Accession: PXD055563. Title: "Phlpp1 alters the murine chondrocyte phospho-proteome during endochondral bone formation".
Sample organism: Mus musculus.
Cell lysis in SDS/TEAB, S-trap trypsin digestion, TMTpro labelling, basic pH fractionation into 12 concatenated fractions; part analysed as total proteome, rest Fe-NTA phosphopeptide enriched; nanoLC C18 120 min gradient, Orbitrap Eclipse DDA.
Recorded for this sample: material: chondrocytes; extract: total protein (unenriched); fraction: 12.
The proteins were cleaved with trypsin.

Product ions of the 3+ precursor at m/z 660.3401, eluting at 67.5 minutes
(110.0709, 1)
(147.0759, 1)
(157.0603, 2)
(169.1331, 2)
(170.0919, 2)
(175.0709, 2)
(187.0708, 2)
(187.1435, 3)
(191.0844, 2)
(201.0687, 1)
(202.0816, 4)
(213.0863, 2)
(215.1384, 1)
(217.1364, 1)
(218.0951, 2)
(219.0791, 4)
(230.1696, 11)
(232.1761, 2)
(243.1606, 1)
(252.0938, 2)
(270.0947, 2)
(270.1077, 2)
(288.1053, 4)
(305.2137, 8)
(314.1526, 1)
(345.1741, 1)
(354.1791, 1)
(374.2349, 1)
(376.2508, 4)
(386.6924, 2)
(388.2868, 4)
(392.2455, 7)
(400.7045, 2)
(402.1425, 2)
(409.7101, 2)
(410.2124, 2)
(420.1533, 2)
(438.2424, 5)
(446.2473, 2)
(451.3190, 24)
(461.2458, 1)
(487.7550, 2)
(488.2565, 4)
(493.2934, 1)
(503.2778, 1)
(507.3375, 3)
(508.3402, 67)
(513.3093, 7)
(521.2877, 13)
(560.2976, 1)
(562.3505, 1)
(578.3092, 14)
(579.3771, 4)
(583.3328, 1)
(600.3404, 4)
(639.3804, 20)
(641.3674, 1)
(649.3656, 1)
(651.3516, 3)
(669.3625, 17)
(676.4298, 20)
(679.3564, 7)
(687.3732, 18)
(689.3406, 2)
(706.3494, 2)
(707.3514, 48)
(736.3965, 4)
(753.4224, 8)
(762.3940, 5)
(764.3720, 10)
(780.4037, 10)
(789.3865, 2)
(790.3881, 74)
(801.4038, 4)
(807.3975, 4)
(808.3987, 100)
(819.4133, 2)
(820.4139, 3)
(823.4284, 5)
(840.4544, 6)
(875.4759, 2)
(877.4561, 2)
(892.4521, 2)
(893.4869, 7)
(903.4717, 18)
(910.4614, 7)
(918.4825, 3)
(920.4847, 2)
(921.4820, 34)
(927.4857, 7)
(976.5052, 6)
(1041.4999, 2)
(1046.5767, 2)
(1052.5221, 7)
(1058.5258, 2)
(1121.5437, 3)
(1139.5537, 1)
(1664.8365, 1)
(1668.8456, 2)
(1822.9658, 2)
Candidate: (+304.21)-SEGETIMSSNMGK(+304.21) (99%)
Chemical formula: C69[13C]14H141N17[15N]4O29S2; Calculated mass: 1977.9997 Da; Mass error: -0.6 ppm; Matched intensity: 72%; Bond coverage: 12 of 12
Fragment matches: b_5 = 808.3987 | b_5-18 = 790.3881 | y_2 = 508.3402 | b_4 = 707.3514 | b_6 = 921.4820 | y_1 = 451.3190 | y_3 = 639.3804 | b_6-18 = 903.4717 | b_3 = 578.3092 | b_2 = 521.2877 | a_5 = 780.4037 | cleaved tag = 305.2137 | y_4 = 753.4224 | y_6 = 927.4857 | a_6 = 893.4869 | y_6-17 = 910.4614 | b_1 = 392.2455 | b_7 = 1052.5221 | a_4 = 679.3564 | y_5 = 840.4544 | y_5-17 = 823.4284 | MS internal = 219.0791 | y_4-17 = 736.3965 | SN internal = 202.0816 | TI-28 internal = 187.1435 | b_8-18 = 1121.5437 | MSSN internal = 420.1533 | b_4-18 = 689.3406 | MS-28 internal = 191.0844 | y_7 = 1058.5258 | SS-18 internal = 157.0603 | y_7-17 = 1041.4999 | EG internal = 187.0708 | SS internal = 175.0709 | TI internal = 215.1384 | MS-18 internal = 201.0687 | a_2 = 493.2934 | b_8 = 1139.5537 | b_3-18 = 560.2976 | b_2-18 = 503.2778 | SS-28 internal = 147.0759